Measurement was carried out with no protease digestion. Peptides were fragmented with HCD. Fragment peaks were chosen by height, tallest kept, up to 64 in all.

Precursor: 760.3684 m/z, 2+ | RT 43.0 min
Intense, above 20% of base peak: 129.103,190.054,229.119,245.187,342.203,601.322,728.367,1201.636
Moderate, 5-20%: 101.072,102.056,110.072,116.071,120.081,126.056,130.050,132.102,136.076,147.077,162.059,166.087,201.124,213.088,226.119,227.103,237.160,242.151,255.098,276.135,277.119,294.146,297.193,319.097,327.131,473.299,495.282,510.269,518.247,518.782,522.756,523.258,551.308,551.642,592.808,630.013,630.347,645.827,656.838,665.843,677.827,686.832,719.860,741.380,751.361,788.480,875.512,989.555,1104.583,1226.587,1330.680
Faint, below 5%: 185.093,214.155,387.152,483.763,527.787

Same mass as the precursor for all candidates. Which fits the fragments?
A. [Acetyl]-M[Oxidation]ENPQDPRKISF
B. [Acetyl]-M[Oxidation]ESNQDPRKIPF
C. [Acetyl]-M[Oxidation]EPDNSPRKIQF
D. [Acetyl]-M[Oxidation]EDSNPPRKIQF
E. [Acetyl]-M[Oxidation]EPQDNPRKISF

[Acetyl]-M[Oxidation]EPDNSPRKIQF, option C.

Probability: 0.99
Annotated peaks: 190.054 (b1), 601.322 (y10++), 728.367 (p-CH4SO++), 1201.636 (y10), 656.838 (y11-H2O++), 255.098 (b2-CH4SO), 276.135 (y2-H2O), 495.282 (y8++), 120.081 (imm(F)), 788.480 (y6), 277.119 (y2-NH3), 102.056 (imm(E)), 294.146 (y2), 665.843 (y11++), 242.151 (int IQ), 319.097 (b2), 989.555 (y8), 875.512 (y7), 1330.680 (y11), 592.808 (y10-NH3++), 213.088 (int PD), 1104.583 (y9), 101.072 (imm(Q)), 751.361 (p-H2O++), 677.827 (b11++), 1226.587 (b10), 327.131 (int PDN), 162.059 (a1), 227.103 (int EP), 166.087 (y1), 214.155 (int IQ-CO), 185.093 (int SP)